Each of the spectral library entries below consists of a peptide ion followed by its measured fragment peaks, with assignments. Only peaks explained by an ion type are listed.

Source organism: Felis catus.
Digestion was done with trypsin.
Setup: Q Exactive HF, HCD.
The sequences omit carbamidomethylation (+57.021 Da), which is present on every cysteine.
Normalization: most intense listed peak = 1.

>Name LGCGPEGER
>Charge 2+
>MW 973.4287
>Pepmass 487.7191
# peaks
70.066, 0.236 <Imm-P>
84.045, 0.166 <Imm-E-H2O>
86.097, 1.000 <Imm-L/I>
102.056, 0.055 <Imm-E>
112.087, 0.063 <Imm-R-NH3>
133.043, 0.286 <Imm-C(cam)>
143.118, 0.033 <a2>
158.093, 0.108 <y1-NH3>
171.113, 0.107 <b2>
175.119, 0.493 <y1>
294.142, 0.067 <y5 2+>
361.181, 0.115 <y3>
587.278, 0.170 <y5>
644.294, 0.272 <y6>
804.330, 0.061 <y7>
861.347, 0.189 <y8>
Certainty: confident, 99%

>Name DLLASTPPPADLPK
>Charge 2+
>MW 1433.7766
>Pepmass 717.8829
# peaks
129.103, 0.336 <y1-H2O>
130.086, 0.140 <y1-NH3>
147.113, 0.385 <y1>
201.124, 0.830 <a2>
229.118, 1.000 <b2>
244.165, 0.204 <y2>
314.208, 0.346 <a3>
342.203, 0.437 <b3>
363.206, 0.066 <internal PPPA>
381.178, 0.097 <internal PPAD>
413.241, 0.103 <b4>
417.741, 0.112 <y8 2+>
494.263, 0.118 <internal PPADL>
591.313, 0.175 <internal PPPADL>
640.370, 0.116 <y6>
737.418, 0.349 <y7>
834.471, 0.777 <y8>
935.522, 0.046 <y9>
1022.555, 0.122 <y10>
1093.601, 0.046 <y11>
Certainty: fairly confident, 90%

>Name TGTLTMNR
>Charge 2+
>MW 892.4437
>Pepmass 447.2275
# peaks
74.061, 0.374 <a1>
86.097, 1.000 <Imm-L/I>
104.053, 0.101 <Imm-M>
112.087, 0.075 <Imm-R-NH3>
131.082, 0.122 <a2>
158.092, 0.085 <y1-NH3>
159.077, 0.244 <b2>
175.119, 0.455 <y1>
242.113, 0.123 <b3-H2O>
260.125, 0.101 <b3>
272.135, 0.069 <y2-NH3>
289.162, 0.071 <y2>
387.701, 0.032 <y7-H2O 2+>
420.201, 0.144 <y3>
504.227, 0.055 <y4-NH3>
521.251, 0.505 <y4>
634.337, 0.180 <y5>
735.376, 0.080 <y6>
Certainty: confident, 99%